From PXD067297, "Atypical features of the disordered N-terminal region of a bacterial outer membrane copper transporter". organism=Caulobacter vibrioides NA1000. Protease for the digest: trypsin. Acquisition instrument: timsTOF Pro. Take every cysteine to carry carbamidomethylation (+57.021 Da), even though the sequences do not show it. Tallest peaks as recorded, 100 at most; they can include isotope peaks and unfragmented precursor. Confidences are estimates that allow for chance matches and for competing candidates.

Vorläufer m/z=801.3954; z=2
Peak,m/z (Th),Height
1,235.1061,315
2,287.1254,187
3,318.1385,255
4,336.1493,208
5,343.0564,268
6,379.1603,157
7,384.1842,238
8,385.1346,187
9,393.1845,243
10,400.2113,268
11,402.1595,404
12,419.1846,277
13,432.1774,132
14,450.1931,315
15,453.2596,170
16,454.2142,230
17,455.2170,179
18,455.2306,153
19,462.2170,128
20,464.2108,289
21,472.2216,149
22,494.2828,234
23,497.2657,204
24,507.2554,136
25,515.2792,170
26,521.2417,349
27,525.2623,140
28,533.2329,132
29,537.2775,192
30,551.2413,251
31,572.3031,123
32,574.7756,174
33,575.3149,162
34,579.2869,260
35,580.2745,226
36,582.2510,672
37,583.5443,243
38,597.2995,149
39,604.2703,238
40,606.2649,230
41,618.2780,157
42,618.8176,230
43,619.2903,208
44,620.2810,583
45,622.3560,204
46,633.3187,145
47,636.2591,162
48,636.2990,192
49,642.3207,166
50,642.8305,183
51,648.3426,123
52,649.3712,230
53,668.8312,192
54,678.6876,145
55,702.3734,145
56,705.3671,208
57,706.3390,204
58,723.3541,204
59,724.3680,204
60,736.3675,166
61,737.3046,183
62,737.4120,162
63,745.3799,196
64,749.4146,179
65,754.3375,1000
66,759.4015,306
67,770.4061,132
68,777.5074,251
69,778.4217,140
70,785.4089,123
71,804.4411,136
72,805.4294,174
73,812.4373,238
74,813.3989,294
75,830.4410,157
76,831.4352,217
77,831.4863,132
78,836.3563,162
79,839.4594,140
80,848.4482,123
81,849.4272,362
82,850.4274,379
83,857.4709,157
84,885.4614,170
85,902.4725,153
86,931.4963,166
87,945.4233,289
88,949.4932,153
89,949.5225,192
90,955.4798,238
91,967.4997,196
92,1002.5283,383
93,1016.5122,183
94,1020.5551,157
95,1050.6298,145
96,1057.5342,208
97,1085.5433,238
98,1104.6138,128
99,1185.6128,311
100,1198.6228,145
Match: AYTTAQLVTAYTNAN - 99%
Mods: none; Molecular formula: C70H108N18O25; Precursor mass error: +1.8 ppm; Bond coverage: 8 of 14; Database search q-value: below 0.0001; Source protein: S-layer protein (rsaA, P35828); Location: 2-16; Taxon: Caulobacter vibrioides; Specificity: one end was not made by the enzyme
What each peak is:
| m/z | ion |
|---|---|
| 235.1061 | b2 |
| 318.1385 | y3 |
| 336.1493 | b3 |
| 379.1603 | internal-YTN |
| 402.1595 | y4-NH3 |
| 419.1846 | y4 |
| 450.1931 | internal-AYTN |
| 582.2510 | y5 |
| 618.2780 | b6-H2O |
| 636.2591 | y6-NH3 |
| 636.2990 | b6 |
| 737.3046 | y7-NH3 |
| 754.3375 | y7 |
| 830.4410 | b8-H2O |
| 831.4352 | b8-NH3 |
| 848.4482 | b8 |
| 931.4963 | b9-H2O |
| 949.4932 | b9 |
| 1002.5283 | b10-H2O |
| 1020.5551 | b10 |